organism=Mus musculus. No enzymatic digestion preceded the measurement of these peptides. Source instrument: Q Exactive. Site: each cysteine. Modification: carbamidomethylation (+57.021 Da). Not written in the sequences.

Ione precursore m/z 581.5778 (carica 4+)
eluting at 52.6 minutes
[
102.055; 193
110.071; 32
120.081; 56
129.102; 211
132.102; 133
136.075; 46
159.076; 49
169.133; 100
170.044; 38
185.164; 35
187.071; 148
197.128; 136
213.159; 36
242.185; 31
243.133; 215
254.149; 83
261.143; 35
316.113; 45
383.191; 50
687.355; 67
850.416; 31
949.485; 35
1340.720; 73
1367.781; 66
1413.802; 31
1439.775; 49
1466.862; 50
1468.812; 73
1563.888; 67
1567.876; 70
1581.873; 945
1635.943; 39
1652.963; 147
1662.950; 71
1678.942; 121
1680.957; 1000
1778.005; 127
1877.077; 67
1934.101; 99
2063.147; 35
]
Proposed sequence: IKEGDVVKRTGAIVDVPVGEEL
Reliability: good, 90%
PTMs: none
Molecular formula: C102H175N27O34
Theoretical neutral mass: 2322.2795 Da
Precursor error: +1.1 ppm
Share of listed intensity explained: 80%
Bond coverage: 10 of 21
Protein: ATP synthase F(1) complex subunit alpha, mitochondrial (Atp5f1a, Q03265)
Residues the ladder does not order: I1-K2, E3-I13
Annotated peaks: imm E (102.06) | y1+ (132.10) | internal TG (159.08) | internal VP-CO (169.13) | internal IV-CO (185.16) | internal EG (187.07) | internal VP (197.13) | internal IV (213.16) | b2+ (242.19) | y2-H2O+ (243.13) | internal PVG (254.15) | y2+ (261.14) | internal GEE (316.11) | internal PVGE (383.19) | b13+ (1367.78) | b14+ (1466.86) | b15-H2O+ (1563.89) | b15+ (1581.87) | a16+ (1652.96) | b16-H2O+ (1662.95) | b16+ (1680.96) | b17+ (1778.01) | b18+ (1877.08) | b19+ (1934.10) | b20+ (2063.15)